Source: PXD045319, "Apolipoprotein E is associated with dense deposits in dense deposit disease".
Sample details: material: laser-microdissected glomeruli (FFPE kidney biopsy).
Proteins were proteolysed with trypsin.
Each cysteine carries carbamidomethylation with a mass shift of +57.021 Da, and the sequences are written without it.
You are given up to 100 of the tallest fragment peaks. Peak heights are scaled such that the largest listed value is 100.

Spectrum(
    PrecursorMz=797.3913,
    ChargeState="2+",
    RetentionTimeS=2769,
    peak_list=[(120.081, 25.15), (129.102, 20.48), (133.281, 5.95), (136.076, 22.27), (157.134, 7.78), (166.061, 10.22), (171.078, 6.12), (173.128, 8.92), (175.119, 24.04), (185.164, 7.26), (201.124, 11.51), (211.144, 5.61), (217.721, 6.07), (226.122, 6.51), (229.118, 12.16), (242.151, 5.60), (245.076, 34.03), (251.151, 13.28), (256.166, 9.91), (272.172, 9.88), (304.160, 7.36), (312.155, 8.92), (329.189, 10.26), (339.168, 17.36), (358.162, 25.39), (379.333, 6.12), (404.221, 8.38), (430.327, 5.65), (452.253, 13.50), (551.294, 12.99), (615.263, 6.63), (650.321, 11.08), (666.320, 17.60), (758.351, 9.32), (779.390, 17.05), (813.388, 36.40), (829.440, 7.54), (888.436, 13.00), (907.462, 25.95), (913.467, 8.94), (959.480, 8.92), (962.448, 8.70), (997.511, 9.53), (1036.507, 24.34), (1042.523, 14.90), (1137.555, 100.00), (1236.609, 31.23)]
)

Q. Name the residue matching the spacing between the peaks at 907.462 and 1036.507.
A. The interval measures 129.045 and matches glutamate (E), residue mass 129.043.

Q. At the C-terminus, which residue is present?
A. R, that is, arginine.

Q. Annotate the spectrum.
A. 1137.56 y10, 245.08 b2, 1236.61 y11, 907.46 y8, 358.16 b3, 120.08 imm. F, 1036.51 y9, 175.12 y1, 666.32 y6, 551.29 y5, 229.12 int. DI, 201.12 int. VT, 173.13 int. VT-CO, 404.22 y4, 242.15 int. QI

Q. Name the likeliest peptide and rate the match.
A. EDIVTEQIDFSAAR [almost certain, 99%]

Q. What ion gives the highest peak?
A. m/z: 1137.555 | Ion: y10 | Description: the last 10 residues (TEQIDFSAAR), charge 1+

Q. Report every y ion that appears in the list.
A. y1, y4, y5, y6, y8, y9, y10 and y11.